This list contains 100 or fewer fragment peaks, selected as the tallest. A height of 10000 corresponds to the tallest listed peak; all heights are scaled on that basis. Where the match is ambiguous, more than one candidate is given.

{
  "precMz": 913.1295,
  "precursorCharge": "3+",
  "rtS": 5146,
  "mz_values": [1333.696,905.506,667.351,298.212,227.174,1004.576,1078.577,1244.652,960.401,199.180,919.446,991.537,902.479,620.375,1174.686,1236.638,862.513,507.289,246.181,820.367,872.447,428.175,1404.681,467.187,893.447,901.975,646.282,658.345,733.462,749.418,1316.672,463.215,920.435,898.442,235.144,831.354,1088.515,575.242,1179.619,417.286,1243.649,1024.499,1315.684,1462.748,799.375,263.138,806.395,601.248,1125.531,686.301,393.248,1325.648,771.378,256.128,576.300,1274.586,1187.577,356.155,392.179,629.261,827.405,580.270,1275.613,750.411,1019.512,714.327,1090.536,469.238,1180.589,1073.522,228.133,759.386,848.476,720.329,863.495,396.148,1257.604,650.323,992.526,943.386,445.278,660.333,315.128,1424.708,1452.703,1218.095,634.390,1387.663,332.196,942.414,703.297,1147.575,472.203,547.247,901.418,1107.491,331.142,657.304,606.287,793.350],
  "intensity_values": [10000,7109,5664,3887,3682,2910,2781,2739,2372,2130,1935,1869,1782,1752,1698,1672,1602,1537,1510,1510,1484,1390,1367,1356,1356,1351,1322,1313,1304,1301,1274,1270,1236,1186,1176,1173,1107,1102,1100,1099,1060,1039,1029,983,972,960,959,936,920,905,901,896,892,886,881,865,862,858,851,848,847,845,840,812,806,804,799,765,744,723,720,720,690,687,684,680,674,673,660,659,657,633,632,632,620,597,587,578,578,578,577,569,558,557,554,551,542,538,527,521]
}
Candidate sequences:
#1 ILAFPSNEFAGQEPGTSEEILNFVK - very strong
PTMs: none; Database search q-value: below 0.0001; Protein: Glutathione peroxidase (100114603, A0A7M7G8T9); Neutral mass: 2736.367 Da; Order taken from the database: P5-E8, V24-K25
Fragment annotation:
ion	m/z
y2	246.18
y3	393.25
y4	507.29
y5	620.38
y6	733.46
y7	862.51
y8	991.54
y9	1078.58
y10	1179.62
y11	1236.64
y12	1333.70
y12^2	667.35
y13	1462.75
b2	227.17
b3	298.21
b4	445.28
b8	872.45
b9	1019.51
b10	1090.54
b11	1147.58
b12	1275.61
b13	1404.68
y12-H2O	1315.68
y12-NH3	1316.67
y12-H2O^2	658.35
b10-NH3	1073.52
b12-H2O	1257.60
b13-NH3	1387.66
a2	199.18
a4	417.29
internal LN	228.13
internal PGT	256.13
internal GQE	315.13
internal LAF	332.20
internal PSNE	428.18
internal PGTSE	472.20
internal PSNEF	575.24
internal PGTSEE	601.25
internal PSNEFA	646.28
Probably mixed in: LSTPTYGDLNHLVSLTMSGVTTC(cam)LR (3+, m/z 912.79): y5 650.32, y8 893.45, y10 1125.53, y12 1325.65

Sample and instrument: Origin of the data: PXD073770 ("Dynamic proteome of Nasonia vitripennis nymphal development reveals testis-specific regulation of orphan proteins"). Organism of origin: Nasonia vitripennis. Digest: trypsin. The data come from Q Exactive HF.